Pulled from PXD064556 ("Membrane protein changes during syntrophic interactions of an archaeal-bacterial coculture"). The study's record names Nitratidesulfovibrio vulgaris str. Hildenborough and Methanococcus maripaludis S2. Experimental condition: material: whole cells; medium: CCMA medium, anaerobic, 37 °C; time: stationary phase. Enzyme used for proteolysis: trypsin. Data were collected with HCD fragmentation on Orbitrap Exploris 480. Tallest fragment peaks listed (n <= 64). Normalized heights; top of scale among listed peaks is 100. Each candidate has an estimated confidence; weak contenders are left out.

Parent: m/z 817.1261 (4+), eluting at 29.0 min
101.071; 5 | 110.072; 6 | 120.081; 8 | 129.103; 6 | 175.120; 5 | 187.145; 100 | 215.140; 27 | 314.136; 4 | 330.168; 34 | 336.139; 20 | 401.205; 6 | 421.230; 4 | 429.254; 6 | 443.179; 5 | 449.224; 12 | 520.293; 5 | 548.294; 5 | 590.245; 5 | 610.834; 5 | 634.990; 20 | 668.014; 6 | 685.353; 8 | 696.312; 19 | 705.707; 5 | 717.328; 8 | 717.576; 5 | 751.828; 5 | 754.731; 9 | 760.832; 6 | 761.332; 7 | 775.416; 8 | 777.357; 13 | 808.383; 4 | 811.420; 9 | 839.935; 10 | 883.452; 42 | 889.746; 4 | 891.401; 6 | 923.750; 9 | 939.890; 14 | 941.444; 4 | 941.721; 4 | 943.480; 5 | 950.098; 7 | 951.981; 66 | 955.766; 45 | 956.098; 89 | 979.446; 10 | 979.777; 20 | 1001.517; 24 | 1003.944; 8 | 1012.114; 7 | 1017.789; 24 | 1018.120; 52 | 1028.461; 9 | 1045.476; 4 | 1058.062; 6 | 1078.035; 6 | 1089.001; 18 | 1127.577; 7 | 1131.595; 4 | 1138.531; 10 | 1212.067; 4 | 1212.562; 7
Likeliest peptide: TLDAPTDEFVGLKGGEDEPHEHNPMMGWR, probability 0.99
PTMs: none
Elemental formula: C141H209N39O47S2
Bond coverage: 15 of 28
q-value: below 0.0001
Precursor neutral mass: 3264.475 Da
Stretches of unproven order: T1-L2, P5-E8, G11-L12, G14-D17, P19-E21, P24-M26, G27-W28
Peak labels:
- 187.145: a2
- 956.098: y25^3+i
- 1018.120: y27^3+i
- 955.766: y25^3
- 330.168: b3
- 215.140: b2
- 1017.789: y27^3
- 979.777: y26^3+i
- 696.312: y11^2
- 1089.001: y19^2
- 939.890: y16^2
- 777.357: y6
- 979.446: y26^3
- 1138.531: y20^2
- 1028.461: y8
- 685.353: b13-H2O^2
- 120.081: imm. F
- 1003.944: y17^2
- 1212.562: y21^2+i
- 761.332: y12^2+i
- 950.098: b26^3
- 760.832: y12^2
- 401.205: b4
- 110.072: imm. H
- 891.401: y7
- 175.120: y1
- 443.179: int PTDE
- 590.245: int PTDEF
- 751.828: y12-H2O^2
- 1212.067: y21^2
- 314.136: int PTD
- 808.383: y21^3